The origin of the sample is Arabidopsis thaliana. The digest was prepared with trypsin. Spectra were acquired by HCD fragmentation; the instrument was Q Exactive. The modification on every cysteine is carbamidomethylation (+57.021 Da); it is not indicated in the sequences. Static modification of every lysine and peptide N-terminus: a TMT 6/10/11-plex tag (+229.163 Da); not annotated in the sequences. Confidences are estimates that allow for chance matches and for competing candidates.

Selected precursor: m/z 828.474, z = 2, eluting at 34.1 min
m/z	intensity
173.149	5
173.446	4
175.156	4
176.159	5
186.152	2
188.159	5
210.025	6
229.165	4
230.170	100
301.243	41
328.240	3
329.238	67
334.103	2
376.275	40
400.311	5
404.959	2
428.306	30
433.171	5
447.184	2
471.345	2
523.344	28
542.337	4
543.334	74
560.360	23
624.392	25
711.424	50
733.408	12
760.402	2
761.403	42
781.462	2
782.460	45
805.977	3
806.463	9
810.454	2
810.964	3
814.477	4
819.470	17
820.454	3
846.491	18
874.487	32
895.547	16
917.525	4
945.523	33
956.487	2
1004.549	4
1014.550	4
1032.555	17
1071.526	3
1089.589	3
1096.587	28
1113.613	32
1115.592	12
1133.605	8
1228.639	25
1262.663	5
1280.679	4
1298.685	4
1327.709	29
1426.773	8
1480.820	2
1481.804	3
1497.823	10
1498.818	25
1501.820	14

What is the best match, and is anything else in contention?
VVDW(diox)LASTFK
Chance of being right: 90%
Other possibilities: none

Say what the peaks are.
{"tag ion": 230.170, "a1+": 301.243, "b1+": 329.238, "internal DW(diox)": 334.103, "y1+": 376.275, "a2+": 400.311, "b2+": 428.306, "internal VDW(diox)": 433.171, "y2+": 523.344, "b3+": 543.334, "y3+": 624.392, "y4+": 711.424, "a4+": 733.408, "b4+": 761.403, "y5+": 782.460, "prec-H2O++": 819.470, "a5+": 846.491, "b5+": 874.487, "y6+": 895.547, "a6+": 917.525, "b6+": 945.523, "b7-H2O+": 1014.550, "b7+": 1032.555, "y7-NH3+": 1096.587, "y7+": 1113.613, "b8-H2O+": 1115.592, "b8+": 1133.605, "y8+": 1228.639, "b9-H2O+": 1262.663, "b9+": 1280.679, "y9+": 1327.709}

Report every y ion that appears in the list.
y1, y2, y3, y4, y5, y6, y7, y8 and y9.

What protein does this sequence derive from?
Heat shock 70 kDa protein 7, chloroplastic (HSP70-7, Q9LTX9), residues 307 to 316; it is shared, with other genes numbering 2.

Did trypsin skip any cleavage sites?
None.